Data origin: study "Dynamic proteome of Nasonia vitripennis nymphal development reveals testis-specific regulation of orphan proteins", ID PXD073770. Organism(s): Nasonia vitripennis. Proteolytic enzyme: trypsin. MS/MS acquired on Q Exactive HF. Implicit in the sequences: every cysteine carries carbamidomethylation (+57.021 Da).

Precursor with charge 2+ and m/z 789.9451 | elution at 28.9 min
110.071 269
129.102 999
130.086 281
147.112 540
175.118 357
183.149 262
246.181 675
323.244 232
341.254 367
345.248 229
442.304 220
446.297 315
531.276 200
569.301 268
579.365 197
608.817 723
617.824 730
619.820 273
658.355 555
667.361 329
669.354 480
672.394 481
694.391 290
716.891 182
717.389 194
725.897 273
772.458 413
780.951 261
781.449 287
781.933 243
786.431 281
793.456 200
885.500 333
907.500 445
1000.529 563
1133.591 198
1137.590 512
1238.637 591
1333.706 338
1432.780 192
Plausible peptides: {"KLVTHDVNPETVVK": "99%"}
Formula: C70H119N19O22
Theoretical neutral mass: 1577.8777 Da
Precursor mass error: -1.3 ppm
Intensity explained: 86%
Source protein: Leucine-rich PPR motif-containing protein, mitochondrial (A0A7M7LV84)
Residues: 368-381
Neutral mass: 1577.876 Da
Order not fixed by the main ion series: P9-E10
Ion assignments: 110.071 is imm(H), 129.102 is y1-H2O, 130.086 is y1-NH3, 147.112 is y1, 246.181 is y2, 323.244 is b3-H2O, 341.254 is b3, 345.248 is y3, 442.304 is b4, 446.297 is y4, 569.301 is y10++, 579.365 is b5, 608.817 is b11-H2O++, 617.824 is b11++, 619.820 is y11++, 658.355 is b12-H2O++, 667.361 is b12++, 669.354 is y12++, 672.394 is y6, 694.391 is b6, 716.891 is b13++, 717.389 is y13-NH3++, 725.897 is y13++, 786.431 is y7, 793.456 is b7, 885.500 is y8, 907.500 is b8, 1000.529 is y9, 1133.591 is b10, 1137.590 is y10, 1238.637 is y11, 1333.706 is b12, 1432.780 is b13